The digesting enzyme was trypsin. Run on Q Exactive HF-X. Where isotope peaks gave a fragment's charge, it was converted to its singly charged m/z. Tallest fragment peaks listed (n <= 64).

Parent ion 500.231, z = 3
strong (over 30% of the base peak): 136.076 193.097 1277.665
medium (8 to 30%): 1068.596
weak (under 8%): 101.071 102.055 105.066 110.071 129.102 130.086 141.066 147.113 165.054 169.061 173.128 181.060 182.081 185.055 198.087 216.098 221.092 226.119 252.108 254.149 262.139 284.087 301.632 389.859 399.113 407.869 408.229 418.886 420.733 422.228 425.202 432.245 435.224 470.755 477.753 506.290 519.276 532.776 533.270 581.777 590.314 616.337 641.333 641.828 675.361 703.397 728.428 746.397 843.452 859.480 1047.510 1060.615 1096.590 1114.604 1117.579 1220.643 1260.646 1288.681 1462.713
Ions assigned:
147.113 y1
262.139 y2
432.245 y4
519.276 y5
590.314 y6
703.397 y7
420.733 y8++
477.753 y9++
129.102 y1-H2O
130.086 y1-NH3
532.776 y10-H2O++
533.270 y10-NH3++
169.061 b2-H2O
284.087 b3-H2O
399.113 b4-H2O
102.055 a1
101.071 Imm-Q
110.071 Imm-H
Peptide matches: {"EGDDQNHIASGIDK": "secure, 99%"}
Modifications: none | Formula: C60H95N19O26 | Calculated monoisotopic mass: 1497.6696 Da | Matched intensity: 19% | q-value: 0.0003 | Neutral mass: 1497.671 Da | Stretches of unproven order: E1-Q5, G11-I12